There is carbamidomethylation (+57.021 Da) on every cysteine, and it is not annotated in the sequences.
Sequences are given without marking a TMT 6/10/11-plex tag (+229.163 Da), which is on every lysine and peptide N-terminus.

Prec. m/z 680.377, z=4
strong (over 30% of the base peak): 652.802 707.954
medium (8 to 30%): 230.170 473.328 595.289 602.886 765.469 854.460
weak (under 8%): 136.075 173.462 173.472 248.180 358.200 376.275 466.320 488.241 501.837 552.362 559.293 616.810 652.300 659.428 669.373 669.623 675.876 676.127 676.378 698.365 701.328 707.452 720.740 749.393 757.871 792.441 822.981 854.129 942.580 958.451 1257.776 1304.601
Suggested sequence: DVDRMEVDDPITTATKPK, 99%
Mods: only the fixed ones
Cleavages seen: 13 of 17
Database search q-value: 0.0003
From protein: Ubiquitin-like domain-containing protein (CTHT_0006060, G0RYB1)
Organism: Chaetomium thermophilum
Observed mass: 2717.479 Da
Stretches of unproven order: D1-D3, M5-E6, T15-K16
What each peak is: {"652.80": "b9^2", "707.95": "y9^2", "473.33": "y2", "595.29": "b8^2", "230.17": "tag ion", "602.89": "y7^2", "765.47": "y10^2", "559.29": "b3", "676.38": "parent-NH3^4 iso1", "749.39": "b16^3", "376.28": "y1", "676.13": "parent-NH3^4", "701.33": "b10^2", "552.36": "y6^2", "757.87": "b11^2", "675.88": "parent-H2O^4", "488.24": "b6^2", "720.74": "y15^3", "358.20": "b4^2", "822.98": "y11^2", "1304.60": "b9", "501.84": "y5^2", "958.45": "b6-NH3", "659.43": "y8^2", "466.32": "y4^2", "698.37": "b4-NH3"}

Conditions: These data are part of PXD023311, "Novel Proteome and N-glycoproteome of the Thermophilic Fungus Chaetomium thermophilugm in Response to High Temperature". The sample derives from Thermochaetoides thermophila. Conditions of this sample: strain: CGMCC 3.17990; material: mycelium; medium: CCM medium; time: 3 days growth; temperature: 30, 50 and 55 °C mixed in one TMT set; fraction: 13. Cleavage enzyme: trypsin. Peptides were fragmented with HCD and the spectra were recorded on Q Exactive Plus.